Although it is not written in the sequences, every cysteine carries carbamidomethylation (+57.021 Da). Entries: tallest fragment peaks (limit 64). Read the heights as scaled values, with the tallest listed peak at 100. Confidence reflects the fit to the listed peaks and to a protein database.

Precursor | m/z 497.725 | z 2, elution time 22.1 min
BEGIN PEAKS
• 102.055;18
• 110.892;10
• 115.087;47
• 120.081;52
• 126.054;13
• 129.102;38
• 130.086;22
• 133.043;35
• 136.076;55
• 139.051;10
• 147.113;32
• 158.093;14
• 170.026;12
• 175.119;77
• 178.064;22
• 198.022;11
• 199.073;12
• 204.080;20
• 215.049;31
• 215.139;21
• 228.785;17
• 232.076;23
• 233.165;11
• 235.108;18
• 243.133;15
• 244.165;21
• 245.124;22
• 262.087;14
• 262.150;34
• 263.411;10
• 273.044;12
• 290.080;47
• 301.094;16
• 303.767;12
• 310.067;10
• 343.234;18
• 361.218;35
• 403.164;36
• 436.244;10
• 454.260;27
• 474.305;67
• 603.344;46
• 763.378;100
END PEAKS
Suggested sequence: ACCELVSR (confident, 99%)
Molecular formula: C38H67N13O14S2; Matched intensity: 45%; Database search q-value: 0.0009; Neutral mass: 993.435 Da; Order taken from the database: A1-C2
Interpreted peaks:
m/z 175.119: y1
m/z 262.150: y2
m/z 361.218: y3
m/z 474.305: y4
m/z 603.344: y5
m/z 763.378: y6
m/z 232.076: b2
m/z 158.093: y1-NH3
m/z 245.124: y2-NH3
m/z 204.080: a2
m/z 403.164: int CEL
m/z 102.055: immonium E
m/z 133.043: immonium C(cam)

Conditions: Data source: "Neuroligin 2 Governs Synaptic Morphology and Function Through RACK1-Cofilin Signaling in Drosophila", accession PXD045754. Sample species: Drosophila melanogaster. For digestion, trypsin was used. The spectra come from Q Exactive, and fragmentation was by HCD.